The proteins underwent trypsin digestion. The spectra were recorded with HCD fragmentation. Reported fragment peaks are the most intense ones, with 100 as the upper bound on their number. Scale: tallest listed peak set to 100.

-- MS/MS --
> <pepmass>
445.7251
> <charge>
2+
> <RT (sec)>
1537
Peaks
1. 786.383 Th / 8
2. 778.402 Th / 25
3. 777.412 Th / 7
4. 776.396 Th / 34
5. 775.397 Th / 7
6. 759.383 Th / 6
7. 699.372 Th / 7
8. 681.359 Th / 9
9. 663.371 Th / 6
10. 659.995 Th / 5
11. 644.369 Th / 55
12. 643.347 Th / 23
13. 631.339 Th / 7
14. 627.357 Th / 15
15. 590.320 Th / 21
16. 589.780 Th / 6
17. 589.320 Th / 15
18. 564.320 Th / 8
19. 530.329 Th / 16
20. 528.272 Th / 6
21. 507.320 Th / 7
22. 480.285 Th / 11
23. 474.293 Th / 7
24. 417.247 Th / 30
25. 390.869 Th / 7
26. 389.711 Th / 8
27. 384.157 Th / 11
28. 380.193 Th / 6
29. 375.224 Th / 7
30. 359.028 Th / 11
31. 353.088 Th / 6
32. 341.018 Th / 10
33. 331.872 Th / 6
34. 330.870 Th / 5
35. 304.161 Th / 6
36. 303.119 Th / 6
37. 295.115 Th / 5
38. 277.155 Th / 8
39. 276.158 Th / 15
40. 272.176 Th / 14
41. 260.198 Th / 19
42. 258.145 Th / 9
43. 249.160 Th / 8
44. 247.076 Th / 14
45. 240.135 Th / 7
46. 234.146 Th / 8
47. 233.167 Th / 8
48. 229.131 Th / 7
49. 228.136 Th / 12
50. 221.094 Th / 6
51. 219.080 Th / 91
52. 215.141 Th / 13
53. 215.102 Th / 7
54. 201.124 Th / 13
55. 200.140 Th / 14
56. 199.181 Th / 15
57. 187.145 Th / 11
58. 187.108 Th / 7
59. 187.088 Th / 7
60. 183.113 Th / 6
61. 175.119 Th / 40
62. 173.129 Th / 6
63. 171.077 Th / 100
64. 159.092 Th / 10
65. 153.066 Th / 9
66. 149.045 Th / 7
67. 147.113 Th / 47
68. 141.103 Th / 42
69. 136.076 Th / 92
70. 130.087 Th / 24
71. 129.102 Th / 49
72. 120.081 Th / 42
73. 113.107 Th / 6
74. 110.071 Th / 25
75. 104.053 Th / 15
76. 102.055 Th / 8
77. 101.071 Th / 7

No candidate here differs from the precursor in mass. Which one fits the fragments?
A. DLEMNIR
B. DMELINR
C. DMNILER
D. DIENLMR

It's C: DMNILER. Matched b and y ions by option: 1 for A, 3 for B, 6 for C and 1 for D.

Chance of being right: 0.95
Matched peaks:
Imm-E 102.055
Imm-M 104.053
y1 175.119
a2 219.080
b2 247.076
y2 304.161
y3 417.247
y4 530.329
y5-NH3 627.357
y5 644.369
Likely also present: IWDVVEK [z=2] - y1 147.113, y2 276.158, y3 375.224, y4 474.293, y5 589.320, y6 775.397